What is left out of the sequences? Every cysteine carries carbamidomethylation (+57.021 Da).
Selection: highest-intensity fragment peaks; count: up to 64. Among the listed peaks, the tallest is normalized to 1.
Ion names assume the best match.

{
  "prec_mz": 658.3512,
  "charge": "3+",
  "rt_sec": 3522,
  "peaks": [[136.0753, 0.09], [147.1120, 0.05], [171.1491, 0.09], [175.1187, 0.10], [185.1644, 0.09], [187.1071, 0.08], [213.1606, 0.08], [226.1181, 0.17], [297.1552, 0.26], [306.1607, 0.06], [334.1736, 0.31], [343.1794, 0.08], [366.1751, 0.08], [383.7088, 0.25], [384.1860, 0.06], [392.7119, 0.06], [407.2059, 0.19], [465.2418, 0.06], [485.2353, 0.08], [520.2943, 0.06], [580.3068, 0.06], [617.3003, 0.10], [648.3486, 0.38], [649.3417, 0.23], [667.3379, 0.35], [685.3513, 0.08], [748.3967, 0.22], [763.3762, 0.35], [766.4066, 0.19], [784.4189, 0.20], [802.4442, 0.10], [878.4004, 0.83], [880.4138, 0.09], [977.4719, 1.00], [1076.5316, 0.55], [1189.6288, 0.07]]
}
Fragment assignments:
  175.1187 y1
  185.1644 internal VL-28
  187.1071 internal SV
  213.1606 internal VL
  226.1181 b2
  297.1552 b3
  306.1607 y2
  366.1751 b4-18
  384.1860 b4
  407.2059 y3
  485.2353 b5
  520.2943 y4
  580.3068 b6-18
  648.3486 y5
  667.3379 b7-18
  685.3513 b7
  763.3762 y6
  766.4066 b8-18
  784.4189 b8
  878.4004 y7
  977.4719 y8
  1076.5316 y9
  1189.6288 y10
Proposed peptides:
#1 PQASTISVLVVDDQLTMR: 0.99
Modified residues: none | Precursor error: +0.9 ppm | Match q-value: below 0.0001 | Source protein: Chemotaxis receiver domain protein cheYII (CCNA_00446, A0A0H3C4P3) | Location: 2-19 | Species: Caulobacter vibrioides | Neutral mass: 1972.032 Da

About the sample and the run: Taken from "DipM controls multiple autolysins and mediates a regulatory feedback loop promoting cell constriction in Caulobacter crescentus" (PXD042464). Source organism: Caulobacter vibrioides. Sample details: strain: NA1000 derivative; material: cells; extract: anti-FLAG co-immunoprecipitation after formaldehyde crosslinking. Digestion enzyme: trypsin. The instrument was Q Exactive Plus, and the fragmentation method was HCD.